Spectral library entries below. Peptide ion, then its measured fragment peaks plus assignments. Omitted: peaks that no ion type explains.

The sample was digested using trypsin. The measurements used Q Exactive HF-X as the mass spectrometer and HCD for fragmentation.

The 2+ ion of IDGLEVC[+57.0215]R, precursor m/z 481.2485
102.06 2 E immonium
112.09 2 R-NH3 immonium
143.12 8 GL-CO internal
171.12 4 GL internal
175.12 10 y1
201.13 32 a2
215.14 3 LE-CO internal
229.12 33 b2
243.14 2 LE internal
258.15 3 a3
268.13 2 b3-H2O
286.14 27 b3
300.16 3 GLE internal
318.13 8 y2-NH3
335.15 9 y2
415.19 3 DGLE internal
417.20 3 y3-NH3
434.22 28 y3
545.26 5 y4-H2O
546.25 2 y4-NH3
563.27 63 y4
676.35 9 y5
716.35 2 y6-NH3
733.38 100 y6
830.39 10 y7-H2O
848.41 100 y7
Certainty: 0.99

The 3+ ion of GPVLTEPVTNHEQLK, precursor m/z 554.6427
102.06 13 E immonium
127.09 62 a2
129.10 93 y1-H2O
130.09 28 y1-NH3
147.11 36 y1
155.08 95 b2
226.16 23 a3
254.15 45 b3
260.20 20 y2
326.18 13 EPV internal
533.29 100 y9++
588.81 27 y10-H2O++
648.34 20 y11++
704.89 15 y12++
705.38 16 y12++ isotope
869.46 22 y7
1065.58 44 y9
Certainty: 0.99

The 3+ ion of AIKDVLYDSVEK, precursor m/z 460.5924
102.06 9 E immonium
129.10 71 y1-H2O
130.09 33 y1-NH3
136.08 81 Y immonium
147.11 100 y1
157.14 16 a2
258.15 23 y2-H2O
276.16 29 y2
343.20 12 KDV internal
462.26 22 y4
527.33 31 b5
577.29 39 y5
640.41 11 b6
740.35 33 y6
Certainty: 0.99

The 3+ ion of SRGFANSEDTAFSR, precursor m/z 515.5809
102.06 13 E immonium
120.08 100 F immonium
175.12 36 y1
262.16 11 y2
409.23 21 y3
480.26 16 y4
519.27 11 b5
581.31 18 y5
633.32 14 b6
696.34 27 y6
720.35 9 b7
Certainty: 0.99